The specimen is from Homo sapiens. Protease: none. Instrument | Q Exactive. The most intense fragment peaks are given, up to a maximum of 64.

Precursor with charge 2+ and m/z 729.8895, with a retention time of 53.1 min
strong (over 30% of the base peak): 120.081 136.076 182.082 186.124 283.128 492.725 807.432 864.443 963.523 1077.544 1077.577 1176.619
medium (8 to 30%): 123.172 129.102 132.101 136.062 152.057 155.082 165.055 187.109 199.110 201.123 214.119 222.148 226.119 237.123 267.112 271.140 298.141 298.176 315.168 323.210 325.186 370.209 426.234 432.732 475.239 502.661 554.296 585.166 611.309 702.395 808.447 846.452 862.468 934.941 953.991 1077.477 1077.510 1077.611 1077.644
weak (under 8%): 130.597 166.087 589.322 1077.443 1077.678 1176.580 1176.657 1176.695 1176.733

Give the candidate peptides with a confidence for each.
TPVQQGPVGVNVTY 99%

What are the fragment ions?
136.076 [Imm-Y], 155.082 [int(GP)], 182.082 [y1], 186.124 [int(VN-CO)], 199.110 [b2], 201.123 [int(VT)], 214.119 [int(VN)], 271.140 [int(GVN)], 283.128 [y2], 298.176 [b3], 325.186 [int(PVQ)], 370.209 [int(VGVN)], 426.234 [b4], 554.296 [b5], 611.309 [b6], 807.432 [b8], 846.452 [b9-H2O], 864.443 [b9], 963.523 [b10], 1077.577 [b11], 1176.619 [b12]